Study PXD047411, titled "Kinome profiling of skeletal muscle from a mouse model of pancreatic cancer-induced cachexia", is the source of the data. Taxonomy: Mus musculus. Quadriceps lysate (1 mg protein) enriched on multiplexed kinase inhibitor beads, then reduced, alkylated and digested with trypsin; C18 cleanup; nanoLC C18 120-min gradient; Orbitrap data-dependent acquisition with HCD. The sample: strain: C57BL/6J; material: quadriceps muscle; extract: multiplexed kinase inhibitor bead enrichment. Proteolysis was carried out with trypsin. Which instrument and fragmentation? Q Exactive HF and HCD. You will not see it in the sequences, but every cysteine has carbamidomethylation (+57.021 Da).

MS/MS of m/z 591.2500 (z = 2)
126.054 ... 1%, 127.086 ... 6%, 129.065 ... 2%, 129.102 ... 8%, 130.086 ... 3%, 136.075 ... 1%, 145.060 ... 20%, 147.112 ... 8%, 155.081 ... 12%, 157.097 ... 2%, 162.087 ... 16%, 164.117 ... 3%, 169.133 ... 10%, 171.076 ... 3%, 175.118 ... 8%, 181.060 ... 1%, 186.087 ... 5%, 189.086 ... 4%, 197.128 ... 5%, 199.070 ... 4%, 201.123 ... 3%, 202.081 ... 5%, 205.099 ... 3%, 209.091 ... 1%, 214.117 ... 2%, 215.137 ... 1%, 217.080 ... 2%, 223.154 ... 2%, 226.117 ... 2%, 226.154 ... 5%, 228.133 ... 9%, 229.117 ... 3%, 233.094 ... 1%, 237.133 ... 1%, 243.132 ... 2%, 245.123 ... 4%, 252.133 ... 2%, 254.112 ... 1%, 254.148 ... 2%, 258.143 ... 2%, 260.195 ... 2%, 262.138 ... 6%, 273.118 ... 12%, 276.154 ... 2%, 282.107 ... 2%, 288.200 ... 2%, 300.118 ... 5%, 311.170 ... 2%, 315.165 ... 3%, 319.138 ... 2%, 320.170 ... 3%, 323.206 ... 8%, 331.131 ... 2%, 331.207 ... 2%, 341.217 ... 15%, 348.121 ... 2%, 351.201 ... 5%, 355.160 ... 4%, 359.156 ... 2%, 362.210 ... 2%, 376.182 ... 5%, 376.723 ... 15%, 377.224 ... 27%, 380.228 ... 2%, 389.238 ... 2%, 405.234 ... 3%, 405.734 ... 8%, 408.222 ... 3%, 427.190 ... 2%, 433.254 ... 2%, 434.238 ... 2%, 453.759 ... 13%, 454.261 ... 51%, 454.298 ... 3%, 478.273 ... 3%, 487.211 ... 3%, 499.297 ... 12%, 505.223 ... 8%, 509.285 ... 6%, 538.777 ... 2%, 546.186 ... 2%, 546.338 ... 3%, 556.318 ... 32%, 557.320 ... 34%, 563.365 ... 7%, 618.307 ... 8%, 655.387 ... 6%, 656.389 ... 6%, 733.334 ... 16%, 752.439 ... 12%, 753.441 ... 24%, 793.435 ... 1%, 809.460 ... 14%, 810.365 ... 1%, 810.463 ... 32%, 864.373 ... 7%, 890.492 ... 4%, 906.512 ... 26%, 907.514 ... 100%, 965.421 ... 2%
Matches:
  ESTMDIENDK, probability 90%
Formula: C46H76N12O22S
Matched intensity: 12%
Bonds covered: 8 of 9
Precursor neutral mass: 1180.485 Da
Residues whose order the peaks leave open: E1-S2
Peak labels: 733.334 = y6+ | 618.307 = y5+ | 147.112 = y1+ | 129.102 = y1-H2O+ | 505.223 = y4+ | 864.373 = y7+ | 262.138 = y2+ | 376.182 = y3+ | 300.118 = b3-H2O+ | 199.070 = b2-H2O+ | 189.086 = a2+ | 487.211 = y4-H2O+ | 130.086 = y1-NH3+ | 965.421 = y8+ | 217.080 = b2+ | 359.156 = y3-NH3+ | 546.186 = b5-H2O+